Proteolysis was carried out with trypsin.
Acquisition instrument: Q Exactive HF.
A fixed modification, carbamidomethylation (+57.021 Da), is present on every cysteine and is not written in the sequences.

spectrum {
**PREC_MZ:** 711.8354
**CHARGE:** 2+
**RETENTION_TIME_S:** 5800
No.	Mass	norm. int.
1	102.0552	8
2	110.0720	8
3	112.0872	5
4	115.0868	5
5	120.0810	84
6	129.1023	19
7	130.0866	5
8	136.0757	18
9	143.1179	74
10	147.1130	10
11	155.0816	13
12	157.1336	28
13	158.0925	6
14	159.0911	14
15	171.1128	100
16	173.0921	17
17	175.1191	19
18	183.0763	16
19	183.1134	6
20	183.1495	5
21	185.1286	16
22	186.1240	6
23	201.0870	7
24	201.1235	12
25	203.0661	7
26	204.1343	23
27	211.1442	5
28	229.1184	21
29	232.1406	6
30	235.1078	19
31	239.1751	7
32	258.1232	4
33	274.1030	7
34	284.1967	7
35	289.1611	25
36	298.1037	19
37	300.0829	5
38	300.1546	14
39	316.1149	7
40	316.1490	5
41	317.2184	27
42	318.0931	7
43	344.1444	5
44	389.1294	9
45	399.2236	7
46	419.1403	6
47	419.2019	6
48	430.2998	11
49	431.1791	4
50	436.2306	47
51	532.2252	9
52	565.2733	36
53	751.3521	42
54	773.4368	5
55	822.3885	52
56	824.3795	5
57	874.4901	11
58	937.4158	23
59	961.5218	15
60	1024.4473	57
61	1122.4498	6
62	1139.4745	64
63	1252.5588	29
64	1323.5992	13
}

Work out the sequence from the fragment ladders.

Precursor (2+) at m/z 711.8354: neutral mass 1421.656 Da.

In the y series, reading runs from the C-terminus and begins at water plus a proton (19.018):
y1 175.1191: +156.1013 = R
y2 232.1406: +57.0215 = G
y3 289.1611: +57.0205 = G
y4 436.2306: +147.0695 = F
y5 565.2733: +129.0427 = E
y6 751.3521: +186.0788 = W
y7 822.3885: +71.0364 = A
y8 937.4158: +115.0273 = D
y9 1024.4473: +87.0315 = S
y10 1139.4745: +115.0272 = D
y11 1252.5588: +113.0843 = L/I
y12 1323.5992: +71.0404 = A
Delta mass, final y ion to intact peptide (MH+): 99.06 = V

From a start of one proton (1.007), the b ions read from the N-terminal end:
b2 171.1128: +170.1055 = a gap consistent with A + V, or G + L/I
b3 284.1967: +113.0839 = L/I
b4 399.2236: +115.0269 = D

Answer: the peptide is VALDSDAWEFGGR, with calculated mass 1421.658 Da. Note that the steps do not separate L from I.

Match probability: 99%
Identified fragments:
- y1, 175.1191
- y2, 232.1406
- y3, 289.1611
- y4, 436.2306
- y5, 565.2733
- y6, 751.3521
- y7, 822.3885
- y8, 937.4158
- y9, 1024.4473
- y10, 1139.4745
- y11, 1252.5588
- y12, 1323.5992
- b2, 171.1128
- b3, 284.1967
- b4, 399.2236
- y1-NH3, 158.0925
- y4-NH3, 419.2019
- y10-NH3, 1122.4498
- a2, 143.1179
- internal AL-CO, 157.1336
- internal AL, 185.1286
- internal LD-CO, 201.1235
- internal DS, 203.0661
- internal LD, 229.1184
- internal AW, 258.1232
- internal SDA, 274.1030
- internal DSD-H2O, 300.0829
- internal ALD, 300.1546
- internal LDS, 316.1490
- internal DSD, 318.0931
- internal DSDA, 389.1294
- internal LDSD, 431.1791
- immonium E, 102.0552
- immonium R-NH3, 112.0872
- immonium F, 120.0810
- immonium W, 159.0911
Another precursor seems to contribute: EADFSTDDIILGK, 2+, precursor 712.35. Ions: y1 147.1130, b2 201.0870, y2 204.1343, b3 316.1149, y3 317.2184, y4 430.2998, y7 773.4368, y8 874.4901, y9 961.5218